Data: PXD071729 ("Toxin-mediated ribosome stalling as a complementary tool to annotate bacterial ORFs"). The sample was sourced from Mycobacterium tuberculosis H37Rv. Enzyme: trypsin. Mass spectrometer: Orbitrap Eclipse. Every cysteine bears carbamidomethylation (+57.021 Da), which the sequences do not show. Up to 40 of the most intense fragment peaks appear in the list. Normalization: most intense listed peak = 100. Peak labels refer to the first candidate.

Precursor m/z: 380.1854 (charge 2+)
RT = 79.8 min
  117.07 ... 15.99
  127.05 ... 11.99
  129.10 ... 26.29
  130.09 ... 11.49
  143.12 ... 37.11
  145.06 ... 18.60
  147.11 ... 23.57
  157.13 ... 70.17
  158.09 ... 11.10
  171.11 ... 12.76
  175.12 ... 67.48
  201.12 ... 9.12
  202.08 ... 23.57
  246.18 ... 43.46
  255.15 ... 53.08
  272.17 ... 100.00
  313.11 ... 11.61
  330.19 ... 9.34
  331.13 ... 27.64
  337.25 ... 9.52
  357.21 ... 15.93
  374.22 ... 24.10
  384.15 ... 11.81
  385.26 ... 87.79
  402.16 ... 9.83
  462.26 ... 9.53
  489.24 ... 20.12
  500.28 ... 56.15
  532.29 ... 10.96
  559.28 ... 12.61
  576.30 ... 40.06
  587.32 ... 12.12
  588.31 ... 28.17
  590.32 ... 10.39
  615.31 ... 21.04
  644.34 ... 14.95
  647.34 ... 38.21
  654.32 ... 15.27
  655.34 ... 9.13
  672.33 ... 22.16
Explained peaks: 175.12 = y1 +R; 272.17 = y2 +P; 385.26 = y3 +I; 500.28 = y4 +D; 615.31 = y5 +D; 672.33 = y6 +G; 145.06 = b2 +SG; 158.09 = y1-17; 255.15 = y2-17; 654.32 = y6-18; 127.05 = b2-18; 117.07 = a2
Assignment: SGDDIPR (0.99)
Chemical formula: C30H50N10O13
Calculated mass: 758.3559 Da
Cleavages seen: 6 of 6
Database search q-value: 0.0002
Protein: Acetolactate synthase large subunit IlvB1 (ilvB1, P9WG41)
Neutral mass: 758.356 Da
Order taken from the database: none